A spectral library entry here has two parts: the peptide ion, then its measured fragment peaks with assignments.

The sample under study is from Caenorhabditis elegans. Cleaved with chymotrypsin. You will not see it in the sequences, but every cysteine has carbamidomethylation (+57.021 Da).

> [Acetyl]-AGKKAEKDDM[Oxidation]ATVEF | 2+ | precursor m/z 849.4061
186.124(1000) <int. GK>
1286.609(756) <b12-18>
1222.608(739)
277.119(701) <y2-18>
1240.618(666) <b12-64>
1139.572(622) <b11-64>
1068.535(543) <b10-64>
652.815(426) <b12^2>
627.348(396) <b6>
1339.684(387) <b13-64>
985.497(357) <b9>
1203.573(328) <b11>
229.119(318) <int. VE>
201.123(312) <int. TV>
693.344(307) <b13-18^2>
498.303(268) <b5>
702.345(253) <b13^2>
427.268(234) <b4>
173.129(222) <int. TV-28>
1375.690(205)
1321.678(202)
656.351(189)
166.086(186) <y1>
606.815(179)
231.113(165)
566.770(153) <b10^2>
480.294(146) <b5-18>
1041.519(140)
281.161(135) <b3-18>
597.809(135)
1175.577(132) <a11>
734.870(130)
755.443(126) <b7>
1357.678(121)
1132.532(120) <b10>
219.080(118) <int. M[Oxidation]A>
942.454(117)
1276.630(113)
841.407(112)
263.070(111) <int. DM[Oxidation]>
Estimated confidence: almost certain

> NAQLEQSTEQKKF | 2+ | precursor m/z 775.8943
314.146(1000) <b3>
1237.645(512) <y10>
1124.560(458) <y9>
867.458(384) <y7>
294.182(378) <y2>
186.087(325) <b2>
158.092(293) <a2>
297.120(244) <b3-17>
995.520(241) <y8>
239.150(201)
422.277(196) <y3>
371.193(179) <int. QLE>
644.326(168)
427.230(168) <b4>
550.335(167) <y4>
959.483(159)
214.155(156)
1347.693(156) <y11-18>
258.109(155) <int. EQ>
977.503(155) <y8-18>
446.189(153) <int. EQST>
257.198(152) <int. KK>
287.171(151)
1348.678(151) <y11-17>
780.426(150) <y6>
197.129(146)
257.161(134) <int. QK>
1106.550(130) <y9-18>
200.103(124) <int. AQ>
410.166(114)
296.136(114) <b3-18>
1072.564(103)
354.166(101)
203.114(99)
428.177(98)
279.109(98)
626.315(97)
679.379(97) <y5>
1365.696(94) <y11>
941.469(93)
Estimated confidence: almost certain

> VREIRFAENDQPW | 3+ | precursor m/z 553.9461
1230.625(1000) <b10>
302.150(318) <y2>
1358.683(261) <b11>
1247.652(161)
1158.641(141)
1330.689(131) <a11>
1115.599(104) <b9>
1341.660(92) <b11-17>
1001.556(59) <b8>
205.097(49) <y1>
1132.624(45)
1212.615(41) <b10-18>
188.071(40)
872.512(34) <b7>
239.151(34) <b2-17>
975.456(33)
1369.728(30)
855.485(28) <b7-17>
654.405(27) <b5>
984.527(26) <b8-17>
263.140(26)
159.076(25)
784.449(24) <b6-17>
637.378(21) <b5-17>
1117.645(21)
1138.636(20)
166.086(20)
159.092(19) <immonium W>
634.845(19)
230.114(18)
973.559(17) <a8>
831.345(17)
385.220(16) <b3>
1072.525(16)
960.383(16)
256.145(15)
670.840(15) <b11-18^2>
169.097(15)
1314.681(15)
141.102(14)
Estimated confidence: almost certain

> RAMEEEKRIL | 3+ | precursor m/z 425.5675
488.229(1000) <b4>
717.365(845)
529.383(721) <y4>
617.272(544) <b5>
460.234(528) <a4>
658.425(482) <y5>
589.277(413) <a5>
401.288(397) <y3>
331.192(395) <a3>
228.146(355) <b2>
129.102(317)
640.415(294) <y5-18>
1161.606(280)
271.188(261)
1030.512(234) <b8>
1048.524(188)
787.467(186) <y6>
769.457(168) <y6-18>
527.331(166) <int. EKRI>
512.356(153) <y4-17>
416.299(138)
136.076(129)
746.315(129) <b6>
718.319(122) <a6>
188.071(118)
471.203(117) <b4-17>
481.325(117)
132.102(110) <y1>
690.377(108)
1115.601(107)
545.342(104)
594.409(103)
656.373(103)
414.246(98) <int. EKR>
443.207(90)
268.177(88)
240.134(88)
396.236(88) <int. EKR-18>
1012.502(87) <b8-18>
916.510(86) <y7>
Estimated confidence: almost certain

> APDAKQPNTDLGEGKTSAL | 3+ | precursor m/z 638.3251
762.399(1000) <y8>
967.450(580)
1275.654(571)
284.125(478) <b3>
611.316(477) <b6>
576.336(471) <y6>
213.087(451) <int. PD>
186.124(380) <int. GK>
1038.487(371) <b10>
631.305(354)
1079.550(350)
875.485(337) <y9>
744.390(328) <y8-18>
443.225(304) <int. DAKQ>
1302.654(300) <y13>
428.178(292) <int. PNTD>
169.097(248) <b2>
593.305(228) <b6-18>
372.189(222) <int. GEGK>
870.396(219)
473.237(215)
354.178(185)
949.438(182)
990.510(181) <y10>
522.269(175)
705.377(174) <y7>
212.103(165) <int. PN>
483.257(159) <b5>
560.269(157)
755.370(157)
315.167(156) <int. DAK>
751.375(153)
823.432(138)
613.297(132)
1284.642(132) <y13-18>
425.215(130)
203.139(129) <y2>
185.092(128) <int. PD-28>
328.199(120) <int. AKQ>
775.432(119)
Estimated confidence: almost certain